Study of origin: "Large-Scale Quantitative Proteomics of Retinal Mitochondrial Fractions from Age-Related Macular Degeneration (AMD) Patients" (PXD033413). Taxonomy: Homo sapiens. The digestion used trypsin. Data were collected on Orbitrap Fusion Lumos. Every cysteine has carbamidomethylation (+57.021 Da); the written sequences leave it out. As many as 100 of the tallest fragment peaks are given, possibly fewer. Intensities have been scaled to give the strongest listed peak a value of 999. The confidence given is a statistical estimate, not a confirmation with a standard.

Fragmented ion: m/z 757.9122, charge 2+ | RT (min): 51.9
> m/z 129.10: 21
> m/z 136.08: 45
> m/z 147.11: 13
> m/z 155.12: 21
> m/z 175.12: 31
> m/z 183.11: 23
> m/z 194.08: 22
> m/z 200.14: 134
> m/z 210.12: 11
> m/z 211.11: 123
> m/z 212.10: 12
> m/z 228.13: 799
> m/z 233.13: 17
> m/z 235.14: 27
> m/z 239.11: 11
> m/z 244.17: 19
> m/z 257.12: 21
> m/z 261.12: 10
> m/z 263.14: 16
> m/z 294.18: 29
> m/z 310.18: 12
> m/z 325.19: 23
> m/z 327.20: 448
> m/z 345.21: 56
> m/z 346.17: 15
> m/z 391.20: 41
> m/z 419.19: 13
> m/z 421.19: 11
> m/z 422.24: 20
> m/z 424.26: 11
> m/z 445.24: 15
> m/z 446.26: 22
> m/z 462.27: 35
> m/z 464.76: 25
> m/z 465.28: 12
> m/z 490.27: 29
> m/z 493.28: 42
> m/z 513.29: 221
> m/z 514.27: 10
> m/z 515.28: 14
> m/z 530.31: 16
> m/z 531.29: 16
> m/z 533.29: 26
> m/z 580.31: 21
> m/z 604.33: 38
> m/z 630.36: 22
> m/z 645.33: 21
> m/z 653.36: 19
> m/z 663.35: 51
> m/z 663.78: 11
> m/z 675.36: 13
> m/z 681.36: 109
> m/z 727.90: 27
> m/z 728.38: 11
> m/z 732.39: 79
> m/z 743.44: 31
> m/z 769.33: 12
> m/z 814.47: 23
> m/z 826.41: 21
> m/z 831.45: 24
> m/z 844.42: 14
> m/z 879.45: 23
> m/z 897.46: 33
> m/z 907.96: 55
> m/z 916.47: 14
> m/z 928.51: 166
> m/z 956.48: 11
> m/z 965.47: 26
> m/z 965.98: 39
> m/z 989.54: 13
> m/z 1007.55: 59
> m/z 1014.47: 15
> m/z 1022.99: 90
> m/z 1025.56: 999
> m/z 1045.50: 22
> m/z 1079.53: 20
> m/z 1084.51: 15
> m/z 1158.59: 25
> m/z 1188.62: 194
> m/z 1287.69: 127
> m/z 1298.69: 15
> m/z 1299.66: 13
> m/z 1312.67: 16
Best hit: VQVYPPVGAASTPTK
Match confidence: 99%
Other candidates: none
Mods: none; Explained intensity: 78%; Source protein: S-arrestin (SAG, P10523); Species: Homo sapiens; Observed mass: 1513.810 Da; Order taken from the database: V1-Q2, P13-T14
Peak identities:
* 129.10 = y1-H2O
* 136.08 = imm(Y)
* 147.11 = y1
* 200.14 = a2
* 210.12 = b2-H2O
* 211.11 = b2-NH3
* 228.13 = b2
* 233.13 = int YP-CO
* 235.14 = int VY-CO
* 261.12 = int YP
* 263.14 = int VY
* 294.18 = int PPV
* 310.18 = b3-NH3
* 325.19 = int PVGA
* 327.20 = b3
* 345.21 = y3
* 391.20 = int QVY
* 422.24 = int PPVGA
* 446.26 = y4
* 462.27 = a4
* 464.76 = y10(2+)
* 490.27 = b4
* 493.28 = int PPVGAA
* 513.29 = y11(2+)
* 515.28 = y5-H2O
* 533.29 = y5
* 604.33 = y6
* 675.36 = y7
* 732.39 = y8
* 831.45 = y9
* 928.51 = y10
* 1007.55 = y11-H2O
* 1025.56 = y11
* 1188.62 = y12
* 1287.69 = y13
Probably co-isolated: NIDDGTSDRPYSHALVAGIDR (3+, m/z 758.03): y1 175.12, y5 531.29, y6 630.36, y7 743.44, y8 814.47, y12 1298.69